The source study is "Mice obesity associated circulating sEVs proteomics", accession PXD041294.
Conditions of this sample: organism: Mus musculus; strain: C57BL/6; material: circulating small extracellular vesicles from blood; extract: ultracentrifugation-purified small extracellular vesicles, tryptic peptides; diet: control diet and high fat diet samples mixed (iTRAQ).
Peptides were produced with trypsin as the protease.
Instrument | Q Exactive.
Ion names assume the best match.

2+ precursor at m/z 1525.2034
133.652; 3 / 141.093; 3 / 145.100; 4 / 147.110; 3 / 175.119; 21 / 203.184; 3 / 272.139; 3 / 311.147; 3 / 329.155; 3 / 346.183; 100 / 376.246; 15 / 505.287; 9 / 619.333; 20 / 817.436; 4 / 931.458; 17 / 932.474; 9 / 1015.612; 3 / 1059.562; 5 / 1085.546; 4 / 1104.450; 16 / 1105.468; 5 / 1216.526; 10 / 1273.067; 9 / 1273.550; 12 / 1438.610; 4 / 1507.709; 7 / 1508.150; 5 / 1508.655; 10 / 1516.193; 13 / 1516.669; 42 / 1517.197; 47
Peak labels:
175.119	y1 +R
346.183	y3 +GN
1104.450	y12
1273.067	y26++
376.246	b1 +[iTRAQ8plex]-A
505.287	b2 +E
619.333	b3 +N
817.436	b5 +PT
1085.546	b8 +NPG
272.139	y2-NH3
329.155	y3-NH3
1516.193	p-H2O++
1516.669	p-NH3++
Best candidate: [iTRAQ8plex]-AENPTNPGPGGSGYWRPGNSGSGSDGNR
How sure: very likely
Chemical formula: C119[13C]7H189N42[15N]O46
Calculated monoisotopic mass: 3048.3977 Da
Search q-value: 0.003
Neutral mass: 3048.392 Da